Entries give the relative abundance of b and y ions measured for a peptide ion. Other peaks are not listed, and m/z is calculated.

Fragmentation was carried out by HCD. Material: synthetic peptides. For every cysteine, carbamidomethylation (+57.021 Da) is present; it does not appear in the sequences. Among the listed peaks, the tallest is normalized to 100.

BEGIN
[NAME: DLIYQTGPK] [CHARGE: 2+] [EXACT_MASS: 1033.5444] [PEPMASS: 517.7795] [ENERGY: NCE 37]
693.3566 100 (y6)
402.2347 57 (y4)
229.1183 53 (b2)
806.4407 46 (y7)
301.1870 34 (y3)
244.1656 25 (y2)
530.2933 22 (y5)
147.1128 21 (y1)
342.2024 4 (b3)
END

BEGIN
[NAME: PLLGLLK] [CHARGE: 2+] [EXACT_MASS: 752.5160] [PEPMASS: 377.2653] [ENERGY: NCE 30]
543.3865 100 (y5)
656.4705 81 (y6)
211.1441 52 (b2)
430.3024 39 (y4)
147.1128 37 (y1)
260.1969 36 (y2)
381.2496 29 (b4)
494.3337 17 (b5)
373.2809 9 (y3)
324.2282 8 (b3)
END

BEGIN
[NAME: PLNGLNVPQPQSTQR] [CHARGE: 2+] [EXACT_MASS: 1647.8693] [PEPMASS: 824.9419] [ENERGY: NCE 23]
941.4799 100 (y8)
708.4039 49 (b7)
716.3686 20 (y6)
1154.5913 14 (y10)
933.5153 10 (b9)
1040.5483 8 (y9)
609.3355 8 (b6)
495.2926 8 (b5)
719.8735 6 (y13²⁺)
325.1870 4 (b3)
1324.6968 3 (y12)
844.4272 1 (y7)
382.2085 1 (b4)
491.2572 1 (y4)
1267.6753 1 (y11)
1158.6266 1 (b11)
211.1441 1 (b2)
175.1190 1 (y1)
404.2252 1 (y3)
471.2436 1 (y8²⁺)
303.1775 1 (y2)
END

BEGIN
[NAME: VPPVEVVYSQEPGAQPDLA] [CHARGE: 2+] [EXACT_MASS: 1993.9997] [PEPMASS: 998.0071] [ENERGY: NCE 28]
415.2187 100 (y4)
768.3887 51 (y8)
1227.6256 48 (b11)
621.3607 35 (b6)
720.4291 23 (b7)
883.4924 22 (b8)
522.2922 20 (b5)
1580.7955 15 (b15)
1098.5830 11 (b10)
203.1390 10 (y2)
1452.7369 8 (b14)
543.2773 8 (y5)
294.1812 4 (b3)
318.1660 4 (y3)
970.5244 4 (b9)
897.4312 4 (y9)
197.1284 3 (b2)
1112.5219 3 (y11)
393.2496 3 (b4)
614.3144 2 (y6)
1381.6998 2 (b13)
1275.5852 1 (y12)
END